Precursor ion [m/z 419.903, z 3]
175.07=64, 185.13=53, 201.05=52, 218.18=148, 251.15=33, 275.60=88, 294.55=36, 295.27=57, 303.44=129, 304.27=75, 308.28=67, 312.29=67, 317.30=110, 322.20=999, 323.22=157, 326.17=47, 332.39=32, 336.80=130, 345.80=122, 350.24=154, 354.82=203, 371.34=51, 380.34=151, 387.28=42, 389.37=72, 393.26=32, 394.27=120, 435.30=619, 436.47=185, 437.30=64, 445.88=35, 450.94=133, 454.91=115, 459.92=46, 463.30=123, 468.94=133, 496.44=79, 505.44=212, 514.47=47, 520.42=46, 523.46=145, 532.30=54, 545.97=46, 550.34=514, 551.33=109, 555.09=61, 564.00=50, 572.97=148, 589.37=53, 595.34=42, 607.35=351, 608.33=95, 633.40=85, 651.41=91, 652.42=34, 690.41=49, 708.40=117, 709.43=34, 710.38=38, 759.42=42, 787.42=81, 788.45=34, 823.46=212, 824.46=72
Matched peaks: 175.07 -> y1 +R, 322.20 -> y2 +F, 435.30 -> y3 +L, 218.18 -> y3^2, 550.34 -> y4 +D, 607.35 -> y5 +G, 454.91 -> y8^2 +IST, 523.46 -> y9^2 +H, 572.97 -> y10^2 +V, 350.24 -> b3 +LVH, 463.30 -> b4 +I, 651.41 -> b6 +ST, 326.17 -> b6^2, 823.46 -> b8 +GD, 468.94 -> b9^2 +L, 589.37 -> y5-H2O, 633.40 -> b6-H2O, 317.30 -> b6-H2O^2, 185.13 -> a2, 275.60 -> b5^2 or y4^2, 345.80 -> b7-H2O^2 or y6-H2O^2, 354.82 -> y6^2 or b7^2, 708.40 -> y6 or b7, 436.47 -> y3 iso1, 551.33 -> y4 iso1, 608.33 -> y5 iso1, 652.42 -> b6 iso1, 824.46 -> b8 iso1
Peptide call: LVHISTGDLFR
Confidence: confident
Alternative assignments: nothing close
Modifications: none; Calculated monoisotopic mass: 1256.6877 Da; Bond coverage: 9 of 10

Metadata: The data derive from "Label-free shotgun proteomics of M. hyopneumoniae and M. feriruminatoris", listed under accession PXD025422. The study covers Mesomycoplasma hyopneumoniae 232 and Mycoplasma feriruminatoris. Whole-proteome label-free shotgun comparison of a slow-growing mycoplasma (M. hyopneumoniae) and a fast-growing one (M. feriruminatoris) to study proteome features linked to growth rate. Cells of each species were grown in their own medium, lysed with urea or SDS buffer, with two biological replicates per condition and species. Washed cell pellets lysed in urea or SDS (FASP) buffer, reduced, alkylated, digested with Lys-C then trypsin, C18 desalted; nanoLC C18 120 min gradient on LTQ-Orbitrap Velos Pro, positive DDA top-20 CID. Enzymatic digestion was performed using trypsin. Fragmentation by CID; spectra measured on LTQ Orbitrap Velos. Fragment masses are of low resolution, good to about 0.5 m/z.